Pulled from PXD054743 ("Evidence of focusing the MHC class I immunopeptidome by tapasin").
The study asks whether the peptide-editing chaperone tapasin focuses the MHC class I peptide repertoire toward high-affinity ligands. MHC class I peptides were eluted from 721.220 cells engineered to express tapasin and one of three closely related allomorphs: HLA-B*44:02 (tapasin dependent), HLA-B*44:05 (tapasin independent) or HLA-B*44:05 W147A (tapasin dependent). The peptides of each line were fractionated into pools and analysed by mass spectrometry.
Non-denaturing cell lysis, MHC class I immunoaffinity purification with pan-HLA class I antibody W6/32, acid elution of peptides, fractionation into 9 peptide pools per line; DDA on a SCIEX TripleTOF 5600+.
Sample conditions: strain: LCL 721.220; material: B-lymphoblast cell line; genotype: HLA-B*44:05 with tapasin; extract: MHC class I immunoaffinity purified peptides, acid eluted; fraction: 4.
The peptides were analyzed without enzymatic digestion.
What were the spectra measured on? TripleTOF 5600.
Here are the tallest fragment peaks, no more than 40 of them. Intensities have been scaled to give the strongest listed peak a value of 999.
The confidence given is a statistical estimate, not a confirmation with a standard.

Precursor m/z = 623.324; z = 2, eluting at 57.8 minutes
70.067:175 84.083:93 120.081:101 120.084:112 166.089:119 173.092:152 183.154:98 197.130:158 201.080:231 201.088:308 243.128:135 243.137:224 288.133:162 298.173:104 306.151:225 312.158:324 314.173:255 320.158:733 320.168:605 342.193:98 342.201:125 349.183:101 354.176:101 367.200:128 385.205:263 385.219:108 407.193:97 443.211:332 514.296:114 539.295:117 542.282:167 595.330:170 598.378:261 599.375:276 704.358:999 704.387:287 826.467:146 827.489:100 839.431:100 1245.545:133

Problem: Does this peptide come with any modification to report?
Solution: No modifications to list.

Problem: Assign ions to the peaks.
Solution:
- imm P, 70.067
- imm F, 120.081
- y(1)+, 166.089
- a(2)+, 173.092
- int. VP, 197.130
- b(2)+, 201.088
- b(3)+, 314.173
- y(3)+, 320.158
- int. LEV, 342.201
- y(4)+, 407.193
- b(4)+, 443.211
- b(5)+, 542.282
- y(7)+, 704.358

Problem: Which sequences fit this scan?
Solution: AELEVPLSSPGF
Reliability: 99%

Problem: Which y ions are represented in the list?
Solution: y1, y3, y4 and y7.

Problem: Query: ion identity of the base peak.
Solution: Assignment for m/z 704.358: y(7)+, i.e. the last 7 residues (PLSSPGF), charge 1+.

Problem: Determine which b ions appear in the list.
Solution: b2, b3, b4 and b5.